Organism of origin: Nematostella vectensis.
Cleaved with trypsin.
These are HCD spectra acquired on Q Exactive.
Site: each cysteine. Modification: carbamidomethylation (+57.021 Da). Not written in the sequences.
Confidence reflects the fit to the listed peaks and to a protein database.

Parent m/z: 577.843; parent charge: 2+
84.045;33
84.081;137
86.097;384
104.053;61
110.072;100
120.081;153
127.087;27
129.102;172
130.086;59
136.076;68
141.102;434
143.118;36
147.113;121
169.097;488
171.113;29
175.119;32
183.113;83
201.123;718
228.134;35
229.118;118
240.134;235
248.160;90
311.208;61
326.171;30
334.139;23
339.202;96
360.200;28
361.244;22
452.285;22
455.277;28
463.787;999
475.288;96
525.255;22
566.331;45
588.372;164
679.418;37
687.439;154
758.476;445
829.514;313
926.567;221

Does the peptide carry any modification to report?
No reportable modification.

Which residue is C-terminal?
Lysine (K).

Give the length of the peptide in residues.
It has 11 residues.

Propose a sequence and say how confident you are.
{"DLPAAVLNLTK": 0.99}

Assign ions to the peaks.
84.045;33 [unassigned]
84.081;137 [imm K-NH3]
86.097;384 [imm L/I]
104.053;61 [unassigned]
110.072;100 [unassigned]
120.081;153 [unassigned]
127.087;27 [unassigned]
129.102;172 [y1-H2O]
130.086;59 [y1-NH3]
136.076;68 [unassigned]
141.102;434 [internal PA-CO]
143.118;36 [internal AV-CO]
147.113;121 [y1]
169.097;488 [internal PA]
171.113;29 [internal AV]
175.119;32 [unassigned]
183.113;83 [unassigned]
201.123;718 [a2]
228.134;35 [internal LN]
229.118;118 [b2]
240.134;235 [internal PAA]
248.160;90 [y2]
311.208;61 [unassigned]
326.171;30 [b3]
334.139;23 [unassigned]
339.202;96 [internal PAAV]
360.200;28 [unassigned]
361.244;22 [y3]
452.285;22 [internal PAAVL]
455.277;28 [y9-NH3 2+]
463.787;999 [y9 2+]
475.288;96 [y4]
525.255;22 [unassigned]
566.331;45 [internal PAAVLN]
588.372;164 [y5]
679.418;37 [unassigned]
687.439;154 [y6]
758.476;445 [y7]
829.514;313 [y8]
926.567;221 [y9]

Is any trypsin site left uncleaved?
No missed sites.

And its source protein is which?
Perilipin (NEMVEDRAFT_v1g237612, A7SZB9), residues 290 to 300.

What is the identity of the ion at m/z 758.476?
m/z: 758.476 | Ion: y7 | Description: the last 7 residues (AVLNLTK), charge 1+